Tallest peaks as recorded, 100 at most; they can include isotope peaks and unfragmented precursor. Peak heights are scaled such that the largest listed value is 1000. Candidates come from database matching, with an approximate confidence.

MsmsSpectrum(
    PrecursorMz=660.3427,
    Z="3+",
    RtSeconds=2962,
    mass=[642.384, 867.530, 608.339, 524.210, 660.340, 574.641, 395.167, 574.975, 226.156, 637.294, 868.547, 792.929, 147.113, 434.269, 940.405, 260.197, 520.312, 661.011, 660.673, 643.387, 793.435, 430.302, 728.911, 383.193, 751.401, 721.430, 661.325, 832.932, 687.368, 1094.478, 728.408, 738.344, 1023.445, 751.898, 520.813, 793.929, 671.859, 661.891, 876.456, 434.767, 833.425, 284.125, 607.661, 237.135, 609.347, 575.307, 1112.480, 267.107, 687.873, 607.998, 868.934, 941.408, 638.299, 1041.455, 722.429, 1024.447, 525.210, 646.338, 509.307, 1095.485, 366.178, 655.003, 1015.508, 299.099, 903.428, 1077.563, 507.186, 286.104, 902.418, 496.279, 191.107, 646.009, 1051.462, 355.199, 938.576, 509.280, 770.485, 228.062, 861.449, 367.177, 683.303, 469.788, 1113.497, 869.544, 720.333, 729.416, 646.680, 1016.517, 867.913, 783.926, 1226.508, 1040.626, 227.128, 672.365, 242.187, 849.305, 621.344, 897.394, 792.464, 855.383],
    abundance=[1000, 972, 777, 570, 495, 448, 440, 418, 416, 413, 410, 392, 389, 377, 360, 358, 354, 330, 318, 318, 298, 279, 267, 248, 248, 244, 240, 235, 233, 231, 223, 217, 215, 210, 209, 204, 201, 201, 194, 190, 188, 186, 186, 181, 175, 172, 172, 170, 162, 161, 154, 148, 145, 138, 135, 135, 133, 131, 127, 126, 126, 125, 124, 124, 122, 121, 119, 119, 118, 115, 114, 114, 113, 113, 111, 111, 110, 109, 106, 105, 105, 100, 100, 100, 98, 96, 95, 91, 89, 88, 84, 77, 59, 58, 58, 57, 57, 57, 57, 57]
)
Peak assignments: y1 = 147.113 | y2 = 260.197 | y4 = 430.302 | y6 = 642.384 | y7 = 770.485 | y8 = 867.530 | y8++ = 434.269 | y9 = 938.576 | y9++ = 469.788 | y10++ = 520.312 | y12++ = 621.344 | y13++ = 671.859 | y14++ = 728.408 | y15++ = 792.929 | y16++ = 861.449 | y16+++ = 574.641 | y17+++ = 607.661 | b3 = 395.167 | b4 = 524.210 | b5 = 637.294 | b6 = 738.344 | b8 = 940.405 | b9 = 1041.455 | b10 = 1112.480 | y2-H2O = 242.187 | y15-H2O++ = 783.926 | b6-H2O = 720.333 | b9-H2O = 1023.445 | b10-H2O = 1094.478 | a3 = 367.177 | precursor+++ = 660.340 | int PK = 226.156 | int VH = 237.135 | int HE = 267.107 | int PDA = 284.125 | int VHE = 366.178 | int PDAV = 383.193 | int PDAVL = 496.279 | int PKPDAV = 608.339 | y8++ 13C = 434.767 | y10++ 13C = 520.813 | b4 13C = 525.210 | y16+++ 13C = 574.975 | y16+++ 13C2 = 575.307 | y17+++ 13C = 607.998 | int PKPDAV 13C = 609.347 | b5 13C = 638.299 | y6 13C = 643.387 | precursor+++ 13C = 660.673 | precursor+++ 13C2 = 661.011 | y13++ 13C = 672.365 | y14++ 13C = 728.911 | y14++ 13C2 = 729.416 | y15++ 13C = 793.435 | b8 13C = 941.408 | b9-H2O 13C = 1024.447 | b10-H2O 13C = 1095.485
Sequence: (+43.01)-DVHEITSDTAPKPDAVLK
Reliability: 0.99
PTMs: carbamylation on the N-terminus
Monoisotopic mass: 1978.0007 Da
Mass error: +2.8 ppm
Protein: AT-rich interactive domain-containing protein 4B (ARID4B, Q4LE39)
Protein's organism: Homo sapiens

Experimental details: Sample: Homo sapiens. Conditions of this sample: strain: U2OS; treatment: hydroxyurea; time: 2 h; extract: His10-SUMO-2 conjugate purification (denaturing). The digestion used trypsin. Spectra were acquired by HCD fragmentation.